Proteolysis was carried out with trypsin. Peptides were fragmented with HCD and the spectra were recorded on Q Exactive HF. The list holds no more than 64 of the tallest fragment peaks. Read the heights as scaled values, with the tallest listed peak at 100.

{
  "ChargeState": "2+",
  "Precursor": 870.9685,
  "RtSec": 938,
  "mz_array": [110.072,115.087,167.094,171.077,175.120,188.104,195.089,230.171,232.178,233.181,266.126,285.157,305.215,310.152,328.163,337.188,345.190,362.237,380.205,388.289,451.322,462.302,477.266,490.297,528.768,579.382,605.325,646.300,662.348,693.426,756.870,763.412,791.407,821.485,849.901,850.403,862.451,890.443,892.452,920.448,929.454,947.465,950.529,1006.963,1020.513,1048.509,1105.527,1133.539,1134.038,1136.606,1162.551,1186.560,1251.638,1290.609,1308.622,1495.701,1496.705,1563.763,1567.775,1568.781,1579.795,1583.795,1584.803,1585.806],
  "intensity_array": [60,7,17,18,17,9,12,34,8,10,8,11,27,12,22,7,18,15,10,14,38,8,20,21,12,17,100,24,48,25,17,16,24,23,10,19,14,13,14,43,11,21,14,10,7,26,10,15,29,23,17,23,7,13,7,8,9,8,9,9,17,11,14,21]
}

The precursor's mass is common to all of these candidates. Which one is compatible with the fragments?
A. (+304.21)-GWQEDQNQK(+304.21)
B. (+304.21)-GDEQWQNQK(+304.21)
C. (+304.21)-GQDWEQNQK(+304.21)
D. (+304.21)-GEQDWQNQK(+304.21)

C. b and y ion matches: 9 for A, 10 for B, 15 for C and 9 for D.

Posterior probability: 0.99
Labelled peaks: 305.215 = whole tag; 362.237 = b1; 451.322 = y1; 462.302 = a2; 490.297 = b2; 579.382 = y2; 605.325 = b3; 693.426 = y3; 763.412 = a4; 791.407 = b4; 821.485 = y4; 862.451 = parent-NH3²⁺; 892.452 = a5; 920.448 = b5; 950.529 = y5; 1020.513 = a6; 1048.509 = b6; 1136.606 = y6; 1162.551 = b7; 1251.638 = y7; 1290.609 = b8